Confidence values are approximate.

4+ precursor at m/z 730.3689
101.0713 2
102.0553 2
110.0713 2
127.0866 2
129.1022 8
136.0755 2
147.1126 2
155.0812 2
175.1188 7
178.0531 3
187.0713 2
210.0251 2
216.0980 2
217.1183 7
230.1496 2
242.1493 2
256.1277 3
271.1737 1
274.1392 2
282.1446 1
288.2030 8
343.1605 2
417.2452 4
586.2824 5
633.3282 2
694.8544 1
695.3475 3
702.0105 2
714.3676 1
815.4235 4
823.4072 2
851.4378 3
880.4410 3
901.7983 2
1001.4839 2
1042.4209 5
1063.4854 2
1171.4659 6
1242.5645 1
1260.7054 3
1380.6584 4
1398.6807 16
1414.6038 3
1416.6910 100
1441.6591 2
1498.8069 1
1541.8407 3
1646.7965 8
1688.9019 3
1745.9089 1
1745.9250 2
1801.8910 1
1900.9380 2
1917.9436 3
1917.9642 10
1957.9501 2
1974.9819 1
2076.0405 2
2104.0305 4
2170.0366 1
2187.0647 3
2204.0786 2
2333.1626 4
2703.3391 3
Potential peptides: {"RPFRPRPPQQPTTEGGDGETKPSQGPT": "high, 90%"}
Mods: none | Elemental formula: C124H196N40O42 | Error: +1.2 ppm | Matched intensity: 23% | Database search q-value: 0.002 | Protein: Y-box-binding protein 2 (Ybx2, Q9Z2C8) | Stretches of unproven order: R1-Q10, P11-E14, G16-D17, P22-Q24, P26-T27
Peak assignments: 101.0713 [imm Q], 102.0553 [y1-H2O+], 217.1183 [y2+], 256.1277 [y3-H2O+], 274.1392 [y3+], 586.2824 [y6+], 702.0105 [b19+++], 714.3676 [y7+], 815.4235 [y8+], 1001.4839 [y10+], 1260.7054 [b10+], 1541.8407 [b13-H2O+], 1688.9019 [b14+], 1745.9250 [b15+], 1900.9380 [b17-NH3+], 1917.9642 [b17+], 1957.9501 [b18-NH3+], 1974.9819 [b18+], 2076.0405 [a19+], 2104.0305 [b19+], 2187.0647 [b20-H2O+], 2333.1626 [b21+]

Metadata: Taxon: Mus musculus. Sample conditions: material: testis; genotype: wild type; treatment: anti-DNALI1 immunoprecipitation; extract: anti-DNALI1 immunoprecipitate; method: Orbitrap Fusion HCD DDA. Cleaved with trypsin. Note that fragments of known charge are reported as if singly charged.